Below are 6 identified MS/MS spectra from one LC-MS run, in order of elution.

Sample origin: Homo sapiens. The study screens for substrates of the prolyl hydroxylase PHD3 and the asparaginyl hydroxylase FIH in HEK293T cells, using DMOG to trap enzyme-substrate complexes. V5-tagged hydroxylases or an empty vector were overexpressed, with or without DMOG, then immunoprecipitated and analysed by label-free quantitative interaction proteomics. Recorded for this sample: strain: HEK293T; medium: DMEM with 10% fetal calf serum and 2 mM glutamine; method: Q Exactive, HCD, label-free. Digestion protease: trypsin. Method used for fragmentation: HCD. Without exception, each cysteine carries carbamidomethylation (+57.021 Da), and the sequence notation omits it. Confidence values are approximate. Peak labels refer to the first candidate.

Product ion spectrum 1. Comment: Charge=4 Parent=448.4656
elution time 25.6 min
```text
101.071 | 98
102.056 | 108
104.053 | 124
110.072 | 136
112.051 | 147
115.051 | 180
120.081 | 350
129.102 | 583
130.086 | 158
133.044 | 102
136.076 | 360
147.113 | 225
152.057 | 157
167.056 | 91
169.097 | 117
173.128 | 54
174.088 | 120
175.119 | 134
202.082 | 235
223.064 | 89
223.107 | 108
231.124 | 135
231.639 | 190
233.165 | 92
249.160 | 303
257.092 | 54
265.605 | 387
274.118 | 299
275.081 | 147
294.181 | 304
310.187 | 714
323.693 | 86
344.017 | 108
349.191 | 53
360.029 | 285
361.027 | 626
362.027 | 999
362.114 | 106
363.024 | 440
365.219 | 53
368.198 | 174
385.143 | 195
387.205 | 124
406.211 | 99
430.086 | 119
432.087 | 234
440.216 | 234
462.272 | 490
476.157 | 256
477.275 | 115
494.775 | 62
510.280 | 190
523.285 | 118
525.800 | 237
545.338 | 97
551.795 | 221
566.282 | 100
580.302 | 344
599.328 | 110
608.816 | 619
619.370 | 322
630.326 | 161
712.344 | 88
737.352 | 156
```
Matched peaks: y1 +K 147.113 | y2 +F 294.181 | y3 +A 365.219 | y4 +P 462.272 | y4(2+) 231.639 | y5 +H 599.328 | y9(2+) 494.775 | y10(2+) +G 523.285 | y10(3+) 349.191 | y11(2+) +G 551.795 | y11(3+) 368.198 | y12(2+) +G 580.302 | y12(3+) 387.205 | y13(2+) +G 608.816 | y13(3+) 406.211 | b2 +NS 202.082 | b3 +C 362.114 | b4 +N 476.157 | y1-H2O 129.102 | y1-NH3 130.086 | a2 174.088 | internal-FKHP 510.280 | imm. H 110.072 | imm. F 120.081 | imm. C(cam) 133.044
Top hit: NSCNVGGGGGGFKHPAFK [0.99]

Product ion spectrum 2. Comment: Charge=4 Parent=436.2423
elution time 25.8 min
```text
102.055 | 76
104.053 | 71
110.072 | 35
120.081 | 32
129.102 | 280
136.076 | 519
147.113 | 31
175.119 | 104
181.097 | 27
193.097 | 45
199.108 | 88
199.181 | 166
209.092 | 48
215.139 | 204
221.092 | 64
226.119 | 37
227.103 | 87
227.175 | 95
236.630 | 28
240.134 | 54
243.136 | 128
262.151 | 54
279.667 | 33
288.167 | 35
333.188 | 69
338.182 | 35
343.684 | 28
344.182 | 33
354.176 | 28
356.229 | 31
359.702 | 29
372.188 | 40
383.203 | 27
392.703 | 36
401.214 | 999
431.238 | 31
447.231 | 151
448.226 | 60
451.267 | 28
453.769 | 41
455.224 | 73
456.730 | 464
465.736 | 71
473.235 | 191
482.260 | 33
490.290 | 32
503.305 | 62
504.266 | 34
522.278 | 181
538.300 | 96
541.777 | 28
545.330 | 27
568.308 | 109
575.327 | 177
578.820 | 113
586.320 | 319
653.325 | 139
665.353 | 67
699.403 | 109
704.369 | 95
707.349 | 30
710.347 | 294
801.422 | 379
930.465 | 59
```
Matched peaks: y1 +R 175.119 | y2 +S 262.151 | y3 +A 333.188 | y4 +N 447.231 | y5 +K 575.327 | y5(2+) 288.167 | y6 +E 704.369 | y7 +P 801.422 | y7(2+) 401.214 | y8 +E 930.465 | y8(2+) 465.736 | y9(2+) +I 522.278 | y10(2+) +I 578.820 | b3 +NKE 372.188 | b4 +T 473.235 | b5 +L 586.320 | b6 +I 699.403 | y6-H2O(2+) 343.684 | y7-NH3(2+) 392.703 | y8-H2O(2+) 456.730 | b2-NH3 226.119 | b3-H2O 354.176 | b4-H2O 455.224 | b5-H2O 568.308 | internal-EP-CO 199.108 | internal-LI-CO 199.181 | internal-EP-H2O 209.092 | internal-TL 215.139 | internal-EP 227.103 | internal-LI 227.175 | internal-IE 243.136 | internal-ETL 344.182 | imm. E 102.055
Top hit: NKETLIIEPEKNASR [0.99]

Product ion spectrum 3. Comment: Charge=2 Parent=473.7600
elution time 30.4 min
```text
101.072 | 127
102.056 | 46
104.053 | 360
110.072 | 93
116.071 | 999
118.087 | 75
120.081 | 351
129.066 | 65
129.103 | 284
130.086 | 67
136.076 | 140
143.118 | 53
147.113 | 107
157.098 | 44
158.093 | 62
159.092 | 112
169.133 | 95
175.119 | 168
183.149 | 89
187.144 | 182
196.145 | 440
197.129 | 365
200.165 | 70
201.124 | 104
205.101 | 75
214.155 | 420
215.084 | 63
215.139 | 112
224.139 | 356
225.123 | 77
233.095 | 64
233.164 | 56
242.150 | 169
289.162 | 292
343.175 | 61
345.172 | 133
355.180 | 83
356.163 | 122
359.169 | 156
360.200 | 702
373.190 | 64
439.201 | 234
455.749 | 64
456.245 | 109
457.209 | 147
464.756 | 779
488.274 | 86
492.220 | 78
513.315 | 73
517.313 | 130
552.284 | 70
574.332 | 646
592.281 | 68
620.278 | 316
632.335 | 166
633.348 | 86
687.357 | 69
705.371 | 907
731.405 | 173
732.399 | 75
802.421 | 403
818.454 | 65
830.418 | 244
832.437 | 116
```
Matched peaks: y1 +R 175.119 | y3 +GG 289.162 | y4 +A 360.200 | y6 +TL 574.332 | y7 +M 705.371 | y8 +L 818.454 | b2 +QL 242.150 | b3 +M 373.190 | y1-NH3 158.093 | y4-NH3 343.175 | y7-H2O 687.357 | b2-H2O 224.139 | b2-NH3 225.123 | b3-H2O 355.180 | b3-NH3 356.163 | b4-NH3 457.209 | a1 101.072 | a2 214.155 | precursor-H2O(2+) 464.756 | internal-AG 129.066 | internal-TL-CO 187.144 | internal-TL-H2O 197.129 | internal-MT-CO 205.101 | internal-MT-H2O 215.084 | internal-TL 215.139 | internal-MT 233.095 | imm. M 104.053
Top hit: QLMTLAGGR [0.99]

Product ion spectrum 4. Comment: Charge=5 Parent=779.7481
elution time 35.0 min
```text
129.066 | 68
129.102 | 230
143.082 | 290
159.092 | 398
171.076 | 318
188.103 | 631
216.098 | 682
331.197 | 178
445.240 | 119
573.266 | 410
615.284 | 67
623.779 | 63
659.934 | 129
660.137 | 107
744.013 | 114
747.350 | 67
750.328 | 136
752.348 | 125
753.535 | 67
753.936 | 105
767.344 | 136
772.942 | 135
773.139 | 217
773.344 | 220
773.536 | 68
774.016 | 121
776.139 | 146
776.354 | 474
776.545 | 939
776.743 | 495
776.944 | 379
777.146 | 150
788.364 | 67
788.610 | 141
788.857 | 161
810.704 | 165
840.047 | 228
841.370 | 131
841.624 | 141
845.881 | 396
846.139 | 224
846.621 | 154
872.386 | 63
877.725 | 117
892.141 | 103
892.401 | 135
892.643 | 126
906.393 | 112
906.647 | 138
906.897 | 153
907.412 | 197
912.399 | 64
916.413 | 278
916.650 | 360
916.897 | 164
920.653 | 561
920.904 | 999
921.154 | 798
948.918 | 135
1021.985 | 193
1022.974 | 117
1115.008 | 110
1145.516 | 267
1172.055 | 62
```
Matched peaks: y3 +PSK 331.197 | y4 +N 445.240 | y10 1145.516 | y10(2+) 573.266 | y11(2+) +T 623.779 | y13(2+) +EK 752.348 | y19(2+) 1021.985 | y20(2+) +W 1115.008 | y21(2+) +N 1172.055 | y22(3+) +S 810.704 | y24(3+) +NS 877.725 | b2 +NT 216.098 | y1-H2O 129.102 | y11-NH3(2+) 615.284 | a2 188.103 | precursor-H2O(5+) 776.139 | precursor-NH3(5+) 776.354 | imm. W 159.092
Top hit: NTGGWNDYKNNNSSNWGGGRPDEKTPSSWNENPSK [0.90]

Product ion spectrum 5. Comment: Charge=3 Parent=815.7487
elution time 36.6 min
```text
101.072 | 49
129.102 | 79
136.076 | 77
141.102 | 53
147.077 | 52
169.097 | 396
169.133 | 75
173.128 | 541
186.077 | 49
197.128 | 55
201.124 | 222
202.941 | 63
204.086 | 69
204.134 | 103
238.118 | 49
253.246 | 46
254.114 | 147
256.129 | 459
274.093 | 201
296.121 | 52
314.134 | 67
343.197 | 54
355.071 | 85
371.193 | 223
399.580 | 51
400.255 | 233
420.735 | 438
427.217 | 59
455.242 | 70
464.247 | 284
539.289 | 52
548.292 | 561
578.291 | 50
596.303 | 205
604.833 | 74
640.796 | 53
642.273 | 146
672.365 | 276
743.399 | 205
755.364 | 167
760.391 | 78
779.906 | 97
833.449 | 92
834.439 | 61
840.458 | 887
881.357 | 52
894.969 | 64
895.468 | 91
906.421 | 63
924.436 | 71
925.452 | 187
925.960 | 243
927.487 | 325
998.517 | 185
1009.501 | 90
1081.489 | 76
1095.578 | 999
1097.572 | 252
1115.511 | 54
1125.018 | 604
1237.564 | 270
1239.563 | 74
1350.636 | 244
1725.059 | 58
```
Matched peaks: y2 +GK 204.134 | y4 +PV 400.255 | y8 672.365 | y9 +A 743.399 | y10 +P 840.458 | y10(2+) 420.735 | y11 +S 927.487 | y11(2+) 464.247 | y12 +A 998.517 | y13 +P 1095.578 | y13(2+) 548.292 | y14(2+) +L 604.833 | y21(2+) 925.452 | y23(2+) +PA 1009.501 | b4 371.193 | b7 +GPA 596.303 | b11 924.436 | b14 +PSE 1237.564 | b15 +L 1350.636 | y1-H2O 129.102 | y11-H2O(2+) 455.242 | y13-H2O(2+) 539.289 | b3-H2O 254.114 | b7-H2O 578.291 | b11-H2O 906.421 | a2 147.077 | a4 343.197 | internal-PA-CO 141.102 | internal-PA 169.097 | internal-PV-CO 169.133 | internal-PV 197.128 | internal-PAS-H2O 238.118 | internal-PAS 256.129 | internal-PSE-H2O 296.121 | internal-PSE 314.134 | internal-PSEL 427.217 | y21(2+) M+1 925.960
Top hit: SSPVGPAPGSSPSELPASPAGGSAPVGK [0.90]

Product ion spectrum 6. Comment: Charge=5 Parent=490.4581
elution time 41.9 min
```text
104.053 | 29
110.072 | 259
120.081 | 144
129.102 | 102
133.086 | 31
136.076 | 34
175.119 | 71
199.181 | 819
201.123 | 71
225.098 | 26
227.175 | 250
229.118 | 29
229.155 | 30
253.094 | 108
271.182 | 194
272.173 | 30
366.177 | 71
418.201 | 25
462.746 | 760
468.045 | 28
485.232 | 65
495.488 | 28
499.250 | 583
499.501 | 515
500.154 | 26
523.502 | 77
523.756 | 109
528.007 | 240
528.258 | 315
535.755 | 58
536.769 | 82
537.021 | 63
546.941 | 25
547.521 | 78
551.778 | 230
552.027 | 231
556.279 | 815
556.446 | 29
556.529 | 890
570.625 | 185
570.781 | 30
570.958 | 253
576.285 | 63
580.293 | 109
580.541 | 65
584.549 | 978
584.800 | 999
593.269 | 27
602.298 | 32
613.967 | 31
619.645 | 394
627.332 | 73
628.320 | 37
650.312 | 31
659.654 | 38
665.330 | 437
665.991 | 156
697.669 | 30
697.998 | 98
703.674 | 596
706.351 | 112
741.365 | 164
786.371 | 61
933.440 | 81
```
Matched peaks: y1 +R 175.119 | y2 +P 272.173 | y4(2+) +RL 271.182 | y9(2+) 570.781 | y10(2+) +I 627.332 | y13(3+) +NRD 546.941 | y14(3+) +A 570.625 | y15(3+) +F 619.645 | y16(3+) +H 665.330 | y17(3+) +D 703.674 | y18(3+) +L 741.365 | b2 +IL 227.175 | b8(2+) 462.746 | a2 199.181 | internal-LDH 366.177 | imm. M 104.053 | imm. H 110.072 | imm. F 120.081 | y14(3+) M+1 570.958
Top hit: ILLDHFANRDITDHMDRLPR [0.99]